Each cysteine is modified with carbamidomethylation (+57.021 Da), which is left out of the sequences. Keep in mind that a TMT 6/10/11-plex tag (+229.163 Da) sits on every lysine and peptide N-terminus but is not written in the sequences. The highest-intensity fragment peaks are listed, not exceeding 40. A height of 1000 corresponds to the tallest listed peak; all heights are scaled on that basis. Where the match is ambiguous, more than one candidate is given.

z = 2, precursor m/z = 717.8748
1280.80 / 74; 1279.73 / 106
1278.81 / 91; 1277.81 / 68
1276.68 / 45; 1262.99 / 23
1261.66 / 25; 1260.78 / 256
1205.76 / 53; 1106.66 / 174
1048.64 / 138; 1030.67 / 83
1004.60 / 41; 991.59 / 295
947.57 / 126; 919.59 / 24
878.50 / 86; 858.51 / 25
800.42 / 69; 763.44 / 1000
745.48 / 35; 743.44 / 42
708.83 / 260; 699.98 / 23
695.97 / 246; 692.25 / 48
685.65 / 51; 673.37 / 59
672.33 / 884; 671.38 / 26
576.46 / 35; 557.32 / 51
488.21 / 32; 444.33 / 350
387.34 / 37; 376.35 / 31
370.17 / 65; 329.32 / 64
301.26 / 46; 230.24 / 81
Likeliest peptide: VDIDAGFTPDR
How sure: 99%
Next best: -
Mods: only the fixed ones
Error: -0.2 ppm
Share of listed intensity explained: 80%
From protein: Nuclear cap-binding protein subunit 2 (PAPYR_4334, A0ABQ8UMT3)
Position in protein: 107-117
Species: Paratrimastix pyriformis
Order not shown by the fragments: P9-D10
Peak assignments:
387.34  y(3)
488.21  y(4)
763.44  y(7)
878.50  y(8)
991.59  y(9)
1106.66  y(10)
329.32  b(1)
444.33  b(2)
557.32  b(3)
672.33  b(4)
743.44  b(5)
800.42  b(6)
947.57  b(7)
1048.64  b(8)
1260.78  b(10)
370.17  y(3)-17
745.48  y(7)-18
1030.67  b(8)-18
301.26  a(1)
919.59  a(7)
708.83  precursor-18^2
673.37  b(4) iso1
1261.66  b(10) iso1

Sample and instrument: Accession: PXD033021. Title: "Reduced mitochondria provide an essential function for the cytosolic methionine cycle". In terms of species, the sample is from Paratrimastix pyriformis. Digestion: trypsin. MS2 spectra: CID, acquired on Orbitrap Fusion. MS2 resolution: low (0.5 m/z tolerance).